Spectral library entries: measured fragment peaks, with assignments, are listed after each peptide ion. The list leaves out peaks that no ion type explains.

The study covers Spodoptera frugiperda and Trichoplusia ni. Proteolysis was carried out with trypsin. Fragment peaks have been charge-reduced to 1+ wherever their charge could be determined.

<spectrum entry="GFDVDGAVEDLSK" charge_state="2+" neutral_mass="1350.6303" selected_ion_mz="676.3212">
<masses>120.081 129.102 147.113 177.103 187.109 205.098 215.103 234.145 244.094 320.124 344.144 347.229 462.256 591.300 690.361 761.405 818.428 915.443 933.453 1032.516 1147.554</masses>
<heights>351 119 122 647 245 400 57 195 60 852 52 126 133 185 215 111 612 51 1000 250 255</heights>
<annotation>"immonium F" "y1-H2O" "y1" "a2" "internal DV-CO" "b2" "internal DV" "y2" "internal DGA" "b3" "internal VED" "y3" "y4" "y5" "y6" "y7" "y8" "y9-H2O" "y9" "y10" "y11"</annotation>
</spectrum>
Match probability: 0.99

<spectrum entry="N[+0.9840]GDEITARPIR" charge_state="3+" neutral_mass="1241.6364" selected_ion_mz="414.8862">
<masses>145.061 173.056 175.119 187.144 197.129 215.139 217.082 245.077 270.073 271.181 288.084 302.099 329.193 368.229 385.256 524.331 595.368 612.394 696.416 713.442 809.502 826.527 937.558 955.569 1052.579 1070.597 1109.605 1127.618</masses>
<heights>197 208 171 20 43 71 56 88 35 22 62 41 19 21 169 67 137 101 349 651 86 779 403 1000 66 843 92 975</heights>
<annotation>"a2" "b2" "y1" "internal IT-CO" "internal IT-H2O" "internal IT" "internal DE-CO" "internal DE" "b3-H2O" "y4^2+" "b3" "internal GDE" "internal TAR" "y3-NH3" "y3" "y4-NH3" "y5-NH3" "y5" "y6-NH3" "y6" "y7-NH3" "y7" "y8-H2O" "y8" "y9-H2O" "y9" "y10-H2O" "y10"</annotation>
</spectrum>
Match probability: 0.90

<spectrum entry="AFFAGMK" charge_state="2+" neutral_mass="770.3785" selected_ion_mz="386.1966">
<masses>120.081 129.102 130.086 147.113 191.118 219.113 267.149 276.134 278.153 295.144 335.174 406.212 553.280 700.347</masses>
<heights>1000 120 66 139 365 88 84 179 53 21 123 131 182 29</heights>
<annotation>"immonium F" "y1-H2O" "y1-NH3" "y1" "a2" "b2" "internal FF-CO" "internal FAG" "y2" "internal FF" "y3" "y4" "y5" "y6"</annotation>
</spectrum>
Match probability: 0.99